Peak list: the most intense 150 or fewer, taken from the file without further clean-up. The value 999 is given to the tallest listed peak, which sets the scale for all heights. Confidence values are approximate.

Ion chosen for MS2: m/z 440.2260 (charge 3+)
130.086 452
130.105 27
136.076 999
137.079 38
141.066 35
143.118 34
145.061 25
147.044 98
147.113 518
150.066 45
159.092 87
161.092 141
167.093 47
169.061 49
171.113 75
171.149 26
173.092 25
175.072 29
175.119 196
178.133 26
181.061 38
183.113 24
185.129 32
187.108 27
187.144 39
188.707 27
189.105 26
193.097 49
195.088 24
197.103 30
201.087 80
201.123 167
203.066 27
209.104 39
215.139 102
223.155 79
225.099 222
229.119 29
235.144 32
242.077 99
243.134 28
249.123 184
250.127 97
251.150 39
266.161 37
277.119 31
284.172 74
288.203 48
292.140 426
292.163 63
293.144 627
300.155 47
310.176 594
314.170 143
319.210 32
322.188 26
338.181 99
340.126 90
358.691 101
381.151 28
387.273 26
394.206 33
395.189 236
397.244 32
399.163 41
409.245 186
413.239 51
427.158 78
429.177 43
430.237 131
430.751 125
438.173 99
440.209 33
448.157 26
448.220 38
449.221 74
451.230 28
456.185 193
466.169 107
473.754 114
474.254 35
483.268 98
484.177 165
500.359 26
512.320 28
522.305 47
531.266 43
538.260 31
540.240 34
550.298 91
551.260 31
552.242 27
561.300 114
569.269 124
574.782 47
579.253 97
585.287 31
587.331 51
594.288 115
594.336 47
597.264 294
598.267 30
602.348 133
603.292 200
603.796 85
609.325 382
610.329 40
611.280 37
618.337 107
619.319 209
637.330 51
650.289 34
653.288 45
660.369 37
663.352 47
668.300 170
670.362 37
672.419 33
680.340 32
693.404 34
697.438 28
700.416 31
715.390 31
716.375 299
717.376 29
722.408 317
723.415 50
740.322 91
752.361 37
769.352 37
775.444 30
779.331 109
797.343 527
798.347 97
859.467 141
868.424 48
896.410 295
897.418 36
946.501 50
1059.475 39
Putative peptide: IGSDSHLAEVYK (near certain)
Modified residues: none | Formula: C58H91N15O20 | Precursor error: -0.2 ppm | Intensity explained: 46% | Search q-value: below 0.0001 | From protein: Ferredoxin--nitrite reductase, chloroplastic (KK1_046628, A0A151UD23) | Location: 537-548 | Organism: Cajanus cajan
Peaks accounted for: 147.113 = y(1) +K; 310.176 = y(2) +Y; 409.245 = y(3) +V; 609.325 = y(5) +AE; 722.408 = y(6) +L; 859.467 = y(7) +H; 430.237 = y(7) 2+; 946.501 = y(8) +S; 473.754 = y(8) 2+; 531.266 = y(9) 2+ +D; 574.782 = y(10) 2+ +S; 603.292 = y(11) 2+ +G; 171.113 = b(2) +IG; 597.264 = b(6); 130.086 = y(1)-NH3; 292.163 = y(2)-H2O; 594.288 = y(11)-H2O 2+; 579.253 = b(6)-H2O; 143.118 = a(2); 569.269 = a(6); 145.061 = int GS; 173.092 = int AE-CO; 175.072 = int SD-CO; 185.129 = int LA; 197.103 = int SH-CO; 201.087 = int AE; 201.123 = int EV-CO; 203.066 = int SD; 223.155 = int HL-CO; 225.099 = int SH; 229.119 = int EV; 251.150 = int HL; 300.155 = int AEV; 314.170 = int LAE; 322.188 = int HLA; 338.181 = int SHL; 340.126 = int DSH; 413.239 = int LAEV; 427.158 = int SDSH; 451.230 = int HLAE; 136.076 = Imm-Y; 137.079 = Imm-Y M+1; 474.254 = y(8) 2+ M+1; 598.267 = b(6) M+1; 603.796 = y(11) 2+ M+1; 610.329 = y(5) M+1; 723.415 = y(6) M+1

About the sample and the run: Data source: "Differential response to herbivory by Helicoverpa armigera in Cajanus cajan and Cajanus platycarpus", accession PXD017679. The material is from Cajanus cajan. Sample details: material: leaf. Digestion protease: trypsin. MS instrument: Q Exactive HF.